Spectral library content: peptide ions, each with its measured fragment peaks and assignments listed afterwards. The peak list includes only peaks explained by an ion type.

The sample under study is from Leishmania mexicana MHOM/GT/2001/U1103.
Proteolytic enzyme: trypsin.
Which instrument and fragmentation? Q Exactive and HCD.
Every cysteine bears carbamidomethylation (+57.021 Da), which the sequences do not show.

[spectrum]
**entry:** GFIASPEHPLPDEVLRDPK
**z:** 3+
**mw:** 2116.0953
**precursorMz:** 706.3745
|Product m/z|Abund|label|
|:---|:---|:---|
|205.097|0.386|b(2)|
|226.155|0.218|y(2)-H2O|
|244.165|0.983|y(2)|
|318.181|0.810|b(3)|
|342.129|0.062|int(PDE)|
|364.160|0.302|int(PEH)|
|451.191|0.091|int(SPEH)|
|574.300|0.063|int(PEHPL)|
|628.379|0.058|y(5)|
|727.441|0.059|y(6)|
|856.481|0.280|y(7)|
|1068.567|0.411|y(9)|
|1181.654|0.144|y(10)|
|1261.678|0.188|y(11)-NH3|
|1278.703|1.000|y(11)|
Match probability: 99%

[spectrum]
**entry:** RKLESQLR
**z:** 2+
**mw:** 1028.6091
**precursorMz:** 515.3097
|Product m/z|Abund|label|
|:---|:---|:---|
|268.176|0.355|b(2)-NH3|
|271.177|0.189|y(2)-NH3|
|370.291|0.062|a(3)|
|428.254|0.106|b(7)++|
|499.337|0.104|a(4)|
|503.297|0.354|y(4)|
|506.798|1.000|parent-NH3++|
|527.329|0.331|b(4)|
|614.354|0.085|b(5)|
|632.338|0.248|y(5)|
|714.429|0.182|a(6)|
|725.393|0.206|b(6)-NH3|
|742.425|0.344|b(6)|
|745.416|0.778|y(6)|
|827.508|0.561|a(7)|
|855.506|0.183|b(7)|
|856.498|0.199|y(7)-NH3|
|873.515|0.821|y(7)|
Match probability: 90%

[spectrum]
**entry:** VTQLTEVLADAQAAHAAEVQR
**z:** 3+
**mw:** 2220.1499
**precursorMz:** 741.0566
|Product m/z|Abund|label|
|:---|:---|:---|
|183.113|0.429|b(2)-H2O|
|201.123|0.342|b(2)|
|203.102|0.129|int(TE-CO)|
|212.103|0.109|int(TQ-H2O)|
|213.087|0.134|int(TE-H2O)|
|214.155|0.196|int(QL-CO)|
|229.117|0.155|int(EV)|
|230.113|0.358|int(TQ)|
|231.097|0.611|int(TE)|
|242.150|0.144|int(QL)|
|280.140|0.104|int(AAH)|
|300.156|0.122|int(LAD)|
|303.177|0.123|y(2)|
|311.171|0.626|b(3)-H2O|
|325.186|0.130|int(TQL-H2O)|
|326.170|0.296|int(LTE-H2O)|
|329.181|0.190|b(3)|
|330.164|0.417|int(TEV)|
|343.197|0.187|int(TQL)|
|344.180|0.129|int(LTE)|
|371.193|0.124|int(LADA)|
|386.167|0.131|int(ADAQ)|
|402.245|0.259|y(3)|
|405.715|0.130|y(7)++|
|443.250|0.132|int(LTEV)|
|531.289|0.163|y(4)|
|576.300|0.125|y(11)++|
|602.326|0.431|y(5)|
|633.811|0.113|y(12)++|
|669.331|0.233|y(13)++|
|673.362|0.853|y(6)|
|725.874|0.181|y(14)++|
|775.403|0.104|y(15)++|
|810.421|1.000|y(7)|
|881.458|0.812|y(8)|
|952.495|0.909|y(9)|
|1063.528|0.143|y(10)-NH3|
|1080.555|0.463|y(10)|
|1151.590|0.565|y(11)|
|1266.619|0.594|y(12)|
|1337.655|0.654|y(13)|
|1450.739|0.340|y(14)|
Match probability: 99%

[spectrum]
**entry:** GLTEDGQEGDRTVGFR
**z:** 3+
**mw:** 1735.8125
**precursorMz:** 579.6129
|Product m/z|Abund|label|
|:---|:---|:---|
|186.088|0.072|int(GQ)|
|187.072|0.050|int(EG)|
|197.129|0.035|int(LT-H2O)|
|201.124|0.068|int(TV)|
|203.103|0.305|int(TE-CO)|
|205.097|0.074|int(GF)|
|213.087|0.101|int(TE-H2O)|
|215.139|0.074|int(LT)|
|227.067|0.057|int(ED-H2O)|
|231.098|0.152|int(TE)|
|244.164|0.027|a(3)|
|245.077|0.056|int(ED)|
|254.149|0.107|b(3)-H2O|
|272.163|0.081|b(3)|
|301.117|0.069|int(DGQ)|
|346.125|0.033|int(TED)|
|362.181|0.110|y(3)-NH3|
|368.217|0.311|y(6)++|
|379.210|0.153|y(3)|
|454.240|0.271|y(8)++|
|478.282|0.110|y(4)|
|518.765|0.076|y(9)++|
|562.299|0.031|y(5)-NH3|
|574.276|0.031|y(10)-NH3++|
|602.295|0.031|y(11)-H2O++|
|611.302|1.000|y(11)++|
|660.311|0.075|y(12)-NH3++|
|668.814|0.649|y(12)++|
|718.399|0.106|y(6)-NH3|
|724.332|0.152|y(13)-H2O++|
|733.336|0.374|y(13)++|
|783.860|0.526|y(14)++|
|890.445|0.221|y(8)-NH3|
|1019.489|0.220|y(9)-NH3|
|1204.573|0.035|y(11)-NH3|
|1319.609|0.030|y(12)-NH3|
Match probability: 99%

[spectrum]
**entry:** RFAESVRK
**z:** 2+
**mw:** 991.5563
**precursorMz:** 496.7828
|Product m/z|Abund|label|
|:---|:---|:---|
|276.182|0.060|a(2)|
|286.188|0.488|y(2)-NH3|
|287.149|0.174|b(2)-NH3|
|303.212|0.051|y(2)|
|304.175|0.057|b(2)|
|358.185|0.054|b(3)-NH3|
|375.213|0.173|b(3)|
|423.732|0.180|b(7)++|
|472.291|0.058|y(4)-NH3|
|476.259|0.192|a(4)|
|487.228|0.223|b(4)-NH3|
|487.779|0.111|parent-H2O++|
|488.273|0.643|parent-NH3++|
|489.318|0.272|y(4)|
|504.256|0.690|b(4)|
|563.292|0.247|a(5)|
|573.275|0.284|b(5)-H2O|
|574.262|0.293|b(5)-NH3|
|591.287|1.000|b(5)|
|618.358|0.175|y(5)|
|662.362|0.943|a(6)|
|673.334|0.210|b(6)-NH3|
|689.392|0.570|y(6)|
|690.359|0.735|b(6)|
|819.430|0.129|y(7)-NH3|
|829.427|0.199|b(7)-NH3|
|836.463|0.691|y(7)|
Match probability: 90%